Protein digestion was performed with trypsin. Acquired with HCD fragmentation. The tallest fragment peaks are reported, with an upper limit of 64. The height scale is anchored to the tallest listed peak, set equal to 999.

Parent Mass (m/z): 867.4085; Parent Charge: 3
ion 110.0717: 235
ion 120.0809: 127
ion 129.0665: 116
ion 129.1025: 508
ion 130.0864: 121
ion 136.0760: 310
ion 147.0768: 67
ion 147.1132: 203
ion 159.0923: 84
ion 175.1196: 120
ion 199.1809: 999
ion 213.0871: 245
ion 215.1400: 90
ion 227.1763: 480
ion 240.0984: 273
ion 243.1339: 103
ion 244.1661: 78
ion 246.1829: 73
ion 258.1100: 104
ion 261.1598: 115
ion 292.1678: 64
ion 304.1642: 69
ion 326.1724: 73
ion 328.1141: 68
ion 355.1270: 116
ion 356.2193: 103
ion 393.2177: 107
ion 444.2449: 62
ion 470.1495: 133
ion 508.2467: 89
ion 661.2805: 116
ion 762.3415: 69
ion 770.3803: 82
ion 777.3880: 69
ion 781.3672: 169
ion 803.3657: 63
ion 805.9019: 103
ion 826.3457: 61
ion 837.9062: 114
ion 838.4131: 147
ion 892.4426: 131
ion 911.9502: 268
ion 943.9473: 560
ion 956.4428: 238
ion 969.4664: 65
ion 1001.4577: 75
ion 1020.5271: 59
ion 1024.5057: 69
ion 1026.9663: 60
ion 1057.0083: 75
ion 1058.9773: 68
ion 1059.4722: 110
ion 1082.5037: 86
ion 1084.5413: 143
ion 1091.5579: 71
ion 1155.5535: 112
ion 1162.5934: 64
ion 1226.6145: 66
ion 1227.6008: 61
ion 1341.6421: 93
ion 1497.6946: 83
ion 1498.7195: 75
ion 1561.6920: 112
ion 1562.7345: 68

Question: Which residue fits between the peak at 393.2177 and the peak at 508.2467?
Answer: The two peaks differ by 115.0290; this matches aspartate (D), residue mass 115.0269.

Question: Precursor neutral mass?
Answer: M = (m/z − 1.00728) × 3 = 2599.204 Da.

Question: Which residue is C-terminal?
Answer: That is lysine (K).

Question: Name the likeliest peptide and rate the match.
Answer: LLEQDDPDLGYDAAKGEYVDM[+15.9949]VK
P(correct): 99%

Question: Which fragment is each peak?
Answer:
| m/z | ion |
|---|---|
| 199.1809 | a2 |
| 943.9473 | y17²⁺ |
| 129.1025 | y1-H2O |
| 227.1763 | b2 |
| 136.0760 | Imm-Y |
| 240.0984 | internal EQ-H2O |
| 911.9502 | y17-CH4SO²⁺ |
| 213.0871 | internal DP |
| 956.4428 | y8 |
| 147.1132 | y1 |
| 781.3672 | y14²⁺ |
| 838.4131 | y15²⁺ iso1 |
| 1084.5413 | y9 |
| 892.4426 | y8-CH4SO |
| 130.0864 | y1-NH3 |
| 661.2805 | internal PDLGYD |
| 837.9062 | y15²⁺ |
| 1059.4722 | y19²⁺ iso1 |
| 393.2177 | y3 |
| 258.1100 | internal EQ |
| 356.2193 | b3 |
| 243.1339 | internal LE |
| 1341.6421 | y12 |
| 215.1400 | internal LE-CO |
| 508.2467 | y4 |
| 770.3803 | y6 |
| 1001.4577 | y18²⁺ |
| 326.1724 | internal PDL |
| 246.1829 | y2 |
| 304.1642 | y5²⁺ |
| 1058.9773 | y19²⁺ |
| 328.1141 | internal DDP |
| 1226.6145 | y11 |
| 969.4664 | y18-CH4SO²⁺ |
| 444.2449 | y4-CH4SO |

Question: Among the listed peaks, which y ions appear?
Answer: y1, y2, y3, y4, y5, y6, y8, y9, y11, y12, y14, y15, y17, y18 and y19.